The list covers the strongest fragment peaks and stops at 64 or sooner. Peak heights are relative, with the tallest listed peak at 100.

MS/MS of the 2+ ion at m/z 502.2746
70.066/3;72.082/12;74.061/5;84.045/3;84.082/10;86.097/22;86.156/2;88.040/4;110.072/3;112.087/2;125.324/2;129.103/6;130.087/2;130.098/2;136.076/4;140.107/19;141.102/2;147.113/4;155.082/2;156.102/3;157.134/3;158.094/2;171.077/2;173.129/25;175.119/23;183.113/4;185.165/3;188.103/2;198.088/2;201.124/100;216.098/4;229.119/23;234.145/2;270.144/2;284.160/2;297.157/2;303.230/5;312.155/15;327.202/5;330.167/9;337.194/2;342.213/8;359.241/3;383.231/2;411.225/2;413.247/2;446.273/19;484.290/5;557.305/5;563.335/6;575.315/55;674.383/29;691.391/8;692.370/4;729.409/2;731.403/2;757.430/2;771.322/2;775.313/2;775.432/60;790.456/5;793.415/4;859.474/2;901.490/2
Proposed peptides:
* DITVESK[Propionyl]R, probable, 90%
Mods: propionylation on K7
Elemental formula: C42H74N12O16
Calculated monoisotopic mass: 1002.5346 Da
Share of listed intensity explained: 69%
Protein: Translin-associated protein X (TSNAX, Q99598)
Location: 62-69
Taxon: Homo sapiens
Precursor neutral mass: 1002.535 Da
Order not shown by the fragments: D1-I2
Peak labels:
70.066/3 ?;72.082/12 V immonium;74.061/5 T immonium;84.045/3 E-H2O immonium;84.082/10 ?;86.097/22 L/I immonium;86.156/2 ?;88.040/4 a_1;110.072/3 ?;112.087/2 R-NH3 immonium;125.324/2 ?;129.103/6 ?;130.087/2 ?;130.098/2 ?;136.076/4 ?;140.107/19 ?;141.102/2 ?;147.113/4 ?;155.082/2 ?;156.102/3 ?;157.134/3 ?;158.094/2 y_1-NH3;171.077/2 ?;173.129/25 ?;175.119/23 y_1;183.113/4 ?;185.165/3 ?;188.103/2 ?;198.088/2 ?;201.124/100 a_2;216.098/4 ?;229.119/23 b_2;234.145/2 ?;270.144/2 ?;284.160/2 ?;297.157/2 ?;303.230/5 ?;312.155/15 b_3-H2O;327.202/5 ?;330.167/9 b_3;337.194/2 ?;342.213/8 y_2-NH3;359.241/3 y_2;383.231/2 ?;411.225/2 b_4-H2O;413.247/2 ?;446.273/19 y_3;484.290/5 ?;557.305/5 y_4-H2O;563.335/6 ?;575.315/55 y_4;674.383/29 y_5;691.391/8 ?;692.370/4 ?;729.409/2 ?;731.403/2 ?;757.430/2 ?;771.322/2 ?;775.313/2 ?;775.432/60 y_6;790.456/5 ?;793.415/4 ?;859.474/2 ?;901.490/2 ?

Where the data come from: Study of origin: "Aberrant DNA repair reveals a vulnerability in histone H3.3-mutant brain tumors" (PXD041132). Organism: Homo sapiens. Conditions of this sample: strain: U2OS; material: cells (histone gel bands from total extract). Peptides were produced with trypsin as the protease. The instrument in this experiment was Q Exactive HF; ions were fragmented by HCD.